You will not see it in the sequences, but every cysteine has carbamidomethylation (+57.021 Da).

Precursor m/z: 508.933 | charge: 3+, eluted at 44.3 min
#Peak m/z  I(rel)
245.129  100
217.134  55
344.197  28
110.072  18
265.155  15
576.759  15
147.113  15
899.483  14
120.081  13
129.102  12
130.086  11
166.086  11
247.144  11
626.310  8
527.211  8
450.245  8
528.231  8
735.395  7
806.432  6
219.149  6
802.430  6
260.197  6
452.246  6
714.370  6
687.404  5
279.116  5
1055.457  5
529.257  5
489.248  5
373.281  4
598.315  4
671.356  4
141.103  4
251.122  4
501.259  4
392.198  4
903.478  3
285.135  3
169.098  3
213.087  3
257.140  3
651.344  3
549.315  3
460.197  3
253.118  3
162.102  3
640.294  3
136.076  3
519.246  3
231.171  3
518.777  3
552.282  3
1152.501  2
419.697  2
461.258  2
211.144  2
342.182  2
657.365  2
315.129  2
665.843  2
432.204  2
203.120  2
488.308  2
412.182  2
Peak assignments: 110.07 -> H immonium, 576.76 -> b10^2, 147.11 -> y1, 899.48 -> y8, 120.08 -> F immonium, 129.10 -> y1-18, 130.09 -> y1-17, 626.31 -> b5, 527.21 -> int. PDAQD, 450.25 -> y8^2, 802.43 -> y7, 260.20 -> y2, 714.37 -> y12^2, 687.40 -> y6, 529.26 -> int. PFFH, 489.25 -> b4, 373.28 -> y3, 598.32 -> a5, 392.20 -> int. PFF, 640.29 -> int. PDAQDL, 519.25 -> b9^2, 518.78 -> y9^2, 1152.50 -> b10, 419.70 -> b7^2, 461.26 -> a4, 342.18 -> b3, 315.13 -> int. DAQ, 665.84 -> y11^2, 432.20 -> int. FFH, 488.31 -> y4, 412.18 -> int. PDAQ
Leading candidate: PPFFHPDAQDLLK, almost certain, 99%
PTMs: none | Molecular formula: C73H105N17O19 | Theoretical neutral mass: 1523.7773 Da | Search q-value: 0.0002 | Protein: cAMP-dependent protein kinase type 3 (TPK3, P05986) | Peptide ends: one end was not made by the enzyme | Stretches of unproven order: A8-Q9

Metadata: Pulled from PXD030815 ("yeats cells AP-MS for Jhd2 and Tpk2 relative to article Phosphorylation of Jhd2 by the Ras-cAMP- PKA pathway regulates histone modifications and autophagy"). Organism: Saccharomyces cerevisiae. Sample details: material: affinity-purified protein complexes from cell lysate; medium: YPD rich medium; time: grown to OD600 1.0; extract: anti-FLAG or IgG bead affinity purification, on-bead trypsin digest. Proteins were proteolysed with trypsin. These are HCD spectra acquired on Q Exactive HF.